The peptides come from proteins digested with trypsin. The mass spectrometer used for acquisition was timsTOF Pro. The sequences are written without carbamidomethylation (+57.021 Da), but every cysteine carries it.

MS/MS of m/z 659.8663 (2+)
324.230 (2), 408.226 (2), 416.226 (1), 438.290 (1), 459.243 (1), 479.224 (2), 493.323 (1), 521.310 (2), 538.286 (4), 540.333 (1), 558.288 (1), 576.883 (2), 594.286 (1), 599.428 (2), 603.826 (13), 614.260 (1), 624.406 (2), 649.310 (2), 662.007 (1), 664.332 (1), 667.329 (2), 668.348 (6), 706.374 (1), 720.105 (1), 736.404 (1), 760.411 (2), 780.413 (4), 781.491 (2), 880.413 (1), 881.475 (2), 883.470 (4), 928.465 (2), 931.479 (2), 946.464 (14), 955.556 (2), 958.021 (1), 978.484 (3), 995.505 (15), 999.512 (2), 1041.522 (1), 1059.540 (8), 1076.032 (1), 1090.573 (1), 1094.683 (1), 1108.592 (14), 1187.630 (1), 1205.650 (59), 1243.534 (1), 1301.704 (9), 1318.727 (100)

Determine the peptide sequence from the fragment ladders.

The neutral mass of the precursor (m/z 659.8663, 2+) is 1317.718 Da.

y ladder (C-terminus first), start = water + proton (19.018):
y(n) 538.286: +519.268 = residues not identified by this step
y(n) 667.329: +129.043 = E
y(n) 780.413: +113.084 = L/I
y(n) 881.475: +101.062 = T
y(n) 995.505: +114.030 = N
y(n) 1108.592: +113.087 = L/I
y(n) 1205.650: +97.058 = P
The gap from the last y ion to the whole peptide (MH+) is 113.08, which corresponds to L/I

b-ion series, N-terminus onward, starting at 1.007 (a proton):
b(n) 324.230: +323.223 = residues not identified by this step
b(n) 1059.540: +735.310 = residues not identified by this step
From: last b ion; to: whole peptide (MH+ - H2O); difference: 241.17 = a gap (could be K + L/I, in either order)

Given the precursor mass, the b ion at 1059.540 and the y ion at 538.286 break bonds that are 278.09 apart: a gap (could be D + Y, or F + M, or M + M(+15.99), in either order)

That gives LPLNTLE<gap 278.09><gap 241.17>; these steps do not settle the rest. Read L as L or I.

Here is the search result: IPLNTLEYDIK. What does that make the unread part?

278.09 Da is YD, whose residues add up to 278.090.
241.17 Da is IK, whose residues add up to 241.179.
Total: 1317.718 Da calculated, 1317.718 Da from the precursor.

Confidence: almost certain
Annotated peaks:
324.230: b3
521.310: b5-H2O
538.286: y4
649.310: y5-H2O
667.329: y5
780.413: y6
881.475: y7
978.484: y8-NH3
995.505: y8
1041.522: b9-H2O
1059.540: b9
1090.573: y9-H2O
1108.592: y9
1187.630: y10-H2O
1205.650: y10
1318.727: parent